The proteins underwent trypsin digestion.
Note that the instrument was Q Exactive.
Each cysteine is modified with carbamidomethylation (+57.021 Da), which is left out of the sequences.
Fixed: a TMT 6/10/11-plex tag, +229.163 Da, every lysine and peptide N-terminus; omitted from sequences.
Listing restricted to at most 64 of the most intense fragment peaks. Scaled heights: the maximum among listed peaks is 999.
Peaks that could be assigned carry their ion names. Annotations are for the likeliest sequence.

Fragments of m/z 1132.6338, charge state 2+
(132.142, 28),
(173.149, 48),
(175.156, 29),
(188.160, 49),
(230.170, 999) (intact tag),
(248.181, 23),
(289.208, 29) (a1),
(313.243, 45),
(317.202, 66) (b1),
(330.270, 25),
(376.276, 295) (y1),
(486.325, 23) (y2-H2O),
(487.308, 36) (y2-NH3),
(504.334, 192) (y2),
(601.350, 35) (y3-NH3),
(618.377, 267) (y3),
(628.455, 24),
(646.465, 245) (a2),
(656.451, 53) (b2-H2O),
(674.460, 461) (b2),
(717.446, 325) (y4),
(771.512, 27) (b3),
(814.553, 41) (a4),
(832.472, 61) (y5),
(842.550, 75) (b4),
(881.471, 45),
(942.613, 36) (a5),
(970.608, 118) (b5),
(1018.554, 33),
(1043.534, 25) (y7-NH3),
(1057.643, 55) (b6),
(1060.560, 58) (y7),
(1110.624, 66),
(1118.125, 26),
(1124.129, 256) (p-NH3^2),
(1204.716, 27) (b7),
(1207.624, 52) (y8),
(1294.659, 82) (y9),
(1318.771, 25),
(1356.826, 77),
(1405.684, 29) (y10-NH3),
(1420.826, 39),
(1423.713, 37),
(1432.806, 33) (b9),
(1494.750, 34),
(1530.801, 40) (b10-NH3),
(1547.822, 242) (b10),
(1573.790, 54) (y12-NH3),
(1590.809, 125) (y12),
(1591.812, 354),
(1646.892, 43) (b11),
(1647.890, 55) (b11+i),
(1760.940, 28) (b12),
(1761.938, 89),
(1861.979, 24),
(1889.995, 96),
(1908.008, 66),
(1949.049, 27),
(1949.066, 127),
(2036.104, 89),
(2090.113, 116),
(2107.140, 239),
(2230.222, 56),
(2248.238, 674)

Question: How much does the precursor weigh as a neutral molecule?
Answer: (m/z − 1.00728) × 2 = 2263.253 Da.

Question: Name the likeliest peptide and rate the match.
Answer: SKPAQSFNNDVNQK
Match probability: 99%
Alternative assignments: none

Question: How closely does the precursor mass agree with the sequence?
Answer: Theoretical m/z = 1132.6337, thus error = +0.1 ppm.

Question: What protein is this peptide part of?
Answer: N-acetylmuramoyl-L-alanine amidase domain-containing protein (TMSFP482_25040, A0A5S9I5B1), residues 276 to 289; number of other genes with the same peptide: 16.